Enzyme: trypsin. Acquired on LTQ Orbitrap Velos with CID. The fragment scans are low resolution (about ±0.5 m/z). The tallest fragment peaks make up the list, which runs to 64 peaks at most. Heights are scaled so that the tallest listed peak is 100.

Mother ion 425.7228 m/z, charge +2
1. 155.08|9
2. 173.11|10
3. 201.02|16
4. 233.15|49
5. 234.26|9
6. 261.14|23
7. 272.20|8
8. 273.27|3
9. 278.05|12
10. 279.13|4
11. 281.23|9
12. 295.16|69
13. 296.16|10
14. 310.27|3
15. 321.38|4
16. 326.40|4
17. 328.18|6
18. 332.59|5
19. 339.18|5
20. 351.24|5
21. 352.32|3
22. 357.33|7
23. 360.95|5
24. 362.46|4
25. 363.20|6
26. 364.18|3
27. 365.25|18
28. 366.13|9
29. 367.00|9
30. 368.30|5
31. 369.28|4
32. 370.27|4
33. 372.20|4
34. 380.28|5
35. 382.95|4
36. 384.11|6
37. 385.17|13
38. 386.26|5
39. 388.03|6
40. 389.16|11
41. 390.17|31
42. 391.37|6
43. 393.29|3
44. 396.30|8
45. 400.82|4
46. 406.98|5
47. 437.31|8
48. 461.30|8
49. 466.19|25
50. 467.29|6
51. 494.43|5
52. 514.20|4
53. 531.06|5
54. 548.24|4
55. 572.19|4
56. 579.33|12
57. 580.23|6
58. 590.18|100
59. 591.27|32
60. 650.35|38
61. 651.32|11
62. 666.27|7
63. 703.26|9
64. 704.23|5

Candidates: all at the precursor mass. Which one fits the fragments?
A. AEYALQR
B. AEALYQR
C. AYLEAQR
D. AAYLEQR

Final answer: B, AEALYQR. Looking at matched b and y ions, we get 5 for A, 8 for B, 2 for C and 3 for D.

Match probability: 99%
Peak assignments:
173.11: a2
201.02: b2
272.20: b3
385.17: b4
386.26: b4 iso1
390.17: y6(2+)
466.19: y3
467.29: y3 iso1
548.24: b5
579.33: y4
580.23: y4 iso1
650.35: y5
651.32: y5 iso1